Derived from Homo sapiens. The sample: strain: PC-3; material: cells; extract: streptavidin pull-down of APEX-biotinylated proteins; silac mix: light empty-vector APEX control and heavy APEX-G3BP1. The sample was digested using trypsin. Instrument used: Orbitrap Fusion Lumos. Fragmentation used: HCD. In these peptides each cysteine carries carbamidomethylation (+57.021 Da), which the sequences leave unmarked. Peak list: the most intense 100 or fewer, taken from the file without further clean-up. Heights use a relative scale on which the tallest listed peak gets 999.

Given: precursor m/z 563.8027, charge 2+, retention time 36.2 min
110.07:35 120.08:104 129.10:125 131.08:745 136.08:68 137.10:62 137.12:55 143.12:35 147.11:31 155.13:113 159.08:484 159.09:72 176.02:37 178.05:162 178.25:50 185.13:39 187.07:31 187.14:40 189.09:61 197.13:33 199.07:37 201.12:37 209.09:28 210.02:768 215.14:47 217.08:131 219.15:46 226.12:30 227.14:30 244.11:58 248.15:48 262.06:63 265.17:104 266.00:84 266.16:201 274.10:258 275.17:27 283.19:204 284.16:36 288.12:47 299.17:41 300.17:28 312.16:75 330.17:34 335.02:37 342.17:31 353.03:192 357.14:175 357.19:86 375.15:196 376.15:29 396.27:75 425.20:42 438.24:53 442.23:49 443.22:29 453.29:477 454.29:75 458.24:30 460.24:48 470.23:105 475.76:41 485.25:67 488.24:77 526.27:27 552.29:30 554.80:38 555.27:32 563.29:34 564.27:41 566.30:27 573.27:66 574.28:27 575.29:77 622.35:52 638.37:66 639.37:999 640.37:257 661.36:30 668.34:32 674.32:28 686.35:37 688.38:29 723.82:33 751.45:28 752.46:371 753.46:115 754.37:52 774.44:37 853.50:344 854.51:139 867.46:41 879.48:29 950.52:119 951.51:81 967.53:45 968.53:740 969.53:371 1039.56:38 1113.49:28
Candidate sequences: {"SADTLWGIQK[Label:13C(6)15N(2)]": 0.99}
Chemical formula: C44[13C]6H79N11[15N]2O16
Theoretical neutral mass: 1125.5910 Da
Error: -0.1 ppm
Share of listed intensity explained: 71%
Bonds covered: 9 of 9
Precursor neutral mass: 1125.591 Da
Annotated peaks: a2 at 131.08 | y1-H2O at 137.12 | y1 at 155.13 | b2 at 159.08 | imm W at 159.09 | int AD at 187.07 | int TL-CO at 187.14 | int DT-CO at 189.09 | int TL-H2O at 197.13 | int DT-H2O at 199.07 | int TL at 215.14 | int DT at 217.08 | int WG at 244.11 | y2-H2O at 265.17 | y2-NH3 at 266.16 | b3 at 274.10 | y2 at 283.19 | int ADT at 288.12 | int GIQ at 299.17 | int LW at 300.17 | int DTL-H2O at 312.16 | int DTL at 330.17 | b4-H2O at 357.14 | int LWG at 357.19 | b4 at 375.15 | b4 iso1 at 376.15 | y3 at 396.27 | y4 at 453.29 | y4 iso1 at 454.29 | int TLWG at 458.24 | a5 at 460.24 | b5-H2O at 470.23 | y8-H2O++ at 475.76 | int WGIQ at 485.25 | b5 at 488.24 | precursor-H2O++ at 554.80 | y5-NH3 at 622.35 | y5 at 639.37 | y5 iso1 at 640.37 | b6 at 674.32 | y6 at 752.46 | y6 iso1 at 753.46 | y7 at 853.50 | y7 iso1 at 854.51 | y8-H2O at 950.52 | y8 at 968.53 | y8 iso1 at 969.53 | y9 at 1039.56